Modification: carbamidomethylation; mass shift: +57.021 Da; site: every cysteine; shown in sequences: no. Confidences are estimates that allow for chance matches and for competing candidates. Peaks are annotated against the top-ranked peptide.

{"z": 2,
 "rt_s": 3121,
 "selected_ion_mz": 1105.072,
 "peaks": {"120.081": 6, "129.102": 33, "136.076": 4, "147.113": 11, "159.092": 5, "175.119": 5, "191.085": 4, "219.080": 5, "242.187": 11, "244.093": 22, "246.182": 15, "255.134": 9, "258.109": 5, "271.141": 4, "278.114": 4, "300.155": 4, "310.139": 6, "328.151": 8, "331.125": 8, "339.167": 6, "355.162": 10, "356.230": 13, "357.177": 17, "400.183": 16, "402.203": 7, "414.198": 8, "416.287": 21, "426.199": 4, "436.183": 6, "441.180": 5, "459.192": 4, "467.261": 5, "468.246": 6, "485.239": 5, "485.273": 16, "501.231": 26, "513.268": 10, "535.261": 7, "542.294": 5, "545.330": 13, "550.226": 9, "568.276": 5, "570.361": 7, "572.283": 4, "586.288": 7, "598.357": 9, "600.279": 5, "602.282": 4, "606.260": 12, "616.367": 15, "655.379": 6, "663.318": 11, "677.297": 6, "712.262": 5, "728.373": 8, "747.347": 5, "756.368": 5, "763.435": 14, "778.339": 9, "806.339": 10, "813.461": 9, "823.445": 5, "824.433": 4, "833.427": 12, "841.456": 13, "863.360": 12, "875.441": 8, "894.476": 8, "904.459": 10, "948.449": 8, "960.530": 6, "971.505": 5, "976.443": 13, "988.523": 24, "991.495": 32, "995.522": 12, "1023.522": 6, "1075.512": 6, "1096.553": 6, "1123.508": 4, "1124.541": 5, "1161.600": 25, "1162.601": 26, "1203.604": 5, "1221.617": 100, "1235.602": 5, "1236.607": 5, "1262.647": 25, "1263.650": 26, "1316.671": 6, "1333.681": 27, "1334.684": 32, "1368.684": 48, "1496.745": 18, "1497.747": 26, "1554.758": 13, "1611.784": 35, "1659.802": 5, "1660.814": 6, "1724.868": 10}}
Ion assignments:
147.11  y1
246.18  y2
416.29  y4
545.33  y5
616.37  y6
763.44  y7
894.48  y8
995.52  y9
1221.62  y11
1368.68  y12
1554.76  y13
1611.78  y14
1724.87  y15
242.19  b2
356.23  b3
485.27  b4
598.36  b5
655.38  b6
841.46  b7
988.52  b8
129.10  y1-18
1203.60  y11-18
467.26  b4-18
468.25  b4-17
823.45  b7-18
824.43  b7-17
971.51  b8-17
570.36  a5
813.46  a7
960.53  a8
1096.55  parent-17^2
258.11  int AEG
300.16  int ELG
310.14  int PET-18
328.15  int PET
339.17  int NEL-18
357.18  int NEL
414.20  int NELG
459.19  int PETM
606.26  int PETMF
677.30  int PETMFA
120.08  imm F
159.09  imm W
Best candidate: IKNELGWFPETMFAEGIVK - 0.99
Molecular formula: C104H157N23O28S | Calculated monoisotopic mass: 2208.1289 Da | Matched intensity: 49% | Bonds covered: 15 of 18 | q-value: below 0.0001 | Observed mass: 2208.129 Da
Probable second peptide in the scan: SMSENYYATGLSAGIQSSWR (2+), giving y1 175.12, b2 219.08, y4 535.26, y5 663.32, b6 712.26, y7 833.43, y8 904.46, y9 991.50, y11 1161.60, y12 1262.65, y13 1333.68, y14 1496.75, y15 1659.80

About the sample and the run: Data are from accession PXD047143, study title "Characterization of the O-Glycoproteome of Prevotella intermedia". Organism: Prevotella intermedia ATCC 25611 = DSM 20706. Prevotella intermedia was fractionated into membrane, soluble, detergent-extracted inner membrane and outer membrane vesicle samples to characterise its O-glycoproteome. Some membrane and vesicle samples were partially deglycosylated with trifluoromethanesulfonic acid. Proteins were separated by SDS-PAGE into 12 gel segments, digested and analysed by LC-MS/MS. Sample details: strain: ATCC 25611. Peptides were produced with trypsin as the protease. Mass spectrometer: Orbitrap Fusion Lumos.